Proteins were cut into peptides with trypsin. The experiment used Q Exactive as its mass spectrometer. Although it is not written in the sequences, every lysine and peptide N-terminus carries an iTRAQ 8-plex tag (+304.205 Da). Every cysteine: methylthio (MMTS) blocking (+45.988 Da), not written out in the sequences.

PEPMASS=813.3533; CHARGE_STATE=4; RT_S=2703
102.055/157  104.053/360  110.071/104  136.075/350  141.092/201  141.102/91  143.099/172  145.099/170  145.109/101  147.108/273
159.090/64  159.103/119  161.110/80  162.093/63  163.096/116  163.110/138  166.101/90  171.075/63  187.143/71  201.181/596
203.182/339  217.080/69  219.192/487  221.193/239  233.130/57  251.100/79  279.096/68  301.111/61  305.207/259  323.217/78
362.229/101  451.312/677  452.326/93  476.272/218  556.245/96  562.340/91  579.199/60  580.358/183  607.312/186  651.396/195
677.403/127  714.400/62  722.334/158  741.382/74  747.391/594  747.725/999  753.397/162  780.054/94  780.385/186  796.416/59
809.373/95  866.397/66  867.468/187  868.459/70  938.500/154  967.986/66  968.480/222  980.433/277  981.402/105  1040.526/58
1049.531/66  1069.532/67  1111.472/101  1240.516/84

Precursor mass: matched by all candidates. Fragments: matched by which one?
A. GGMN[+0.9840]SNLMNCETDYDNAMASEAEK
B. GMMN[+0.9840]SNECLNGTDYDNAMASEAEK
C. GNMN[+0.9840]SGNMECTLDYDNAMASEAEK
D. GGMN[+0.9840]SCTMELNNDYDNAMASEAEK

C: GNMN[+0.9840]SGNMECTLDYDNAMASEAEK. Totals of matched b and y ions: 8 for A, 7 for B, 15 for C and 7 for D.

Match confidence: firm, 99%
Fragment assignments: {"451.31": "y1 +K", "580.36": "y2 +E", "651.40": "y3 +A", "867.47": "y5 +SE", "938.50": "y6 +A", "1069.53": "y7 +M", "362.23": "b1 +G", "476.27": "b2 +N", "607.31": "b3 +M", "722.33": "b4 +N[+0.9840]", "809.37": "b5 +S", "866.40": "b6 +G", "980.43": "b7 +N", "1111.47": "b8 +M", "1240.52": "b9 +E", "562.34": "y2-18", "301.11": "internal DNA", "102.06": "immonium E", "104.05": "immonium M", "136.08": "immonium Y"}